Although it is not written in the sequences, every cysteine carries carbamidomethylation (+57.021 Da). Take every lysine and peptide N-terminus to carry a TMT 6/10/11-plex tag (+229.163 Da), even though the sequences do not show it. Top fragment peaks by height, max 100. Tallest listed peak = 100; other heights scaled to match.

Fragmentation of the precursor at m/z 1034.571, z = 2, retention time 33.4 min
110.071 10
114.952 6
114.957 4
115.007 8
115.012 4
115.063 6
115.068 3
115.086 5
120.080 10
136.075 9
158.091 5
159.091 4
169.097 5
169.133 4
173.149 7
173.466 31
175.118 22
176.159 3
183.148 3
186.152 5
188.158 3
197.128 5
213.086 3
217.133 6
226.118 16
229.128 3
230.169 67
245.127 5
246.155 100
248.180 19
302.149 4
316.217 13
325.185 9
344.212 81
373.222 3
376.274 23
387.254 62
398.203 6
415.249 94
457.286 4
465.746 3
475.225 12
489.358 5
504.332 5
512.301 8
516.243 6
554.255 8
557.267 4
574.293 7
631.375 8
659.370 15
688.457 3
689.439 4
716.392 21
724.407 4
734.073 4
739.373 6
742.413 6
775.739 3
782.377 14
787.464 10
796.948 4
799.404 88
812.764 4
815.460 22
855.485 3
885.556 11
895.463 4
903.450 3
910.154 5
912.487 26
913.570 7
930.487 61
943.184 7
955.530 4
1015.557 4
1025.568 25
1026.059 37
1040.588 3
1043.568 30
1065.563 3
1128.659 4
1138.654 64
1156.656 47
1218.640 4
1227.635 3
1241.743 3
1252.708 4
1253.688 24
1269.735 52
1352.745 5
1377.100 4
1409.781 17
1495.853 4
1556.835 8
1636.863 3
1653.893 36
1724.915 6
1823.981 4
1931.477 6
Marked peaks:
  175.12 y1
  246.16 y2
  475.23 y5
  574.29 y6
  799.40 y8
  912.49 y9
  1025.57 y10
  1138.65 y11
  1253.69 y12
  1352.75 y13
  1409.78 y14
  1556.84 y15
  1653.89 y16
  1724.92 y17
  344.21 b1
  415.25 b2
  512.30 b3
  659.37 b4
  716.39 b5
  815.46 b6
  930.49 b7
  1043.57 b8
  1156.66 b9
  1269.74 b10
  158.09 y1-NH3
  229.13 y2-NH3
  557.27 y6-NH3
  782.38 y8-NH3
  895.46 y9-NH3
  1636.86 y16-NH3
  1252.71 b10-NH3
  316.22 a1
  387.25 a2
  631.38 a4
  787.46 a6
  1128.66 a9
  1241.74 a10
  1026.06 parent-NH3^2
  169.10 int AP
  217.13 int PF-CO
  226.12 int PQ
  245.13 int PF
  302.15 int PFG
  325.19 int PQV
  516.24 int PFGVD
  554.26 int PQVGGN[Deamidated]
  120.08 imm. F
  230.17 cleaved tag
Possible identities: {"NAPFGVDLLLPQVGGN[Deamidated]AR": "98%"}
Modifications: deamidation on N16
Calculated monoisotopic mass: 2067.1316 Da
Matched intensity: 79%
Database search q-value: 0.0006
Protein match: 2-nitropropane dioxygenase-like protein (CTHT_0038630, G0S8M6)
Position in protein: 72-89
Species: Chaetomium thermophilum
Precursor neutral mass: 2067.127 Da

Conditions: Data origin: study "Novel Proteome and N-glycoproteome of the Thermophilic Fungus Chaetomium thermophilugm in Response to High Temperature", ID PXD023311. Species sampled: Thermochaetoides thermophila. enzyme=trypsin. Spectra were acquired by HCD fragmentation; the instrument was Q Exactive Plus.